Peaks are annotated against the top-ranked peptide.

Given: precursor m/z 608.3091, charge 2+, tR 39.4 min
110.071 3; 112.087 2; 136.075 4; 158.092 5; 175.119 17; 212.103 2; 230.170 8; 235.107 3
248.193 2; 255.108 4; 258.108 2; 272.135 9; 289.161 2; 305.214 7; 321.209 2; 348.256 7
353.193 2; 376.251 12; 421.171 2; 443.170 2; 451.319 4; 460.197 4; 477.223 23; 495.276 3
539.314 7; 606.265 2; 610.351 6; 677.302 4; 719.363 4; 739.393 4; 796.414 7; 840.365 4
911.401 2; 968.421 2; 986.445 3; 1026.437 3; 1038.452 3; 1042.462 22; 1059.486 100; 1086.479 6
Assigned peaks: 112.087 is R-NH3 immonium | 136.075 is Y immonium | 158.092 is y1-NH3+ | 175.119 is y1+ | 258.108 is int AEG | 272.135 is y2-NH3+ | 289.161 is y2+ | 305.214 is intact tag | 348.256 is a1+ | 376.251 is b1+ | 421.171 is int YAEG | 460.197 is y4-NH3+ | 477.223 is y4+ | 539.314 is b2+ | 606.265 is y5+ | 610.351 is b3+ | 677.302 is y6+ | 739.393 is b4+ | 796.414 is b5+ | 840.365 is y7+
Putative peptide: [TMTpro]-AYAEGMNR, confident, 99%
Molecular formula: C45[13C]7H83N13[15N]2O16S; Calculated mass: 1214.6038 Da; Mass error: -0.2 ppm; Intensity explained: 41%; Bond coverage: 7 of 7; Protein match: Citrate synthase, mitochondrial (Cs, Q9CZU6); Protein positions: 184-191; Order taken from the database: none

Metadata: Taxon: Mus musculus. For digestion, trypsin was used. Mass spectrometer: Orbitrap Fusion Lumos.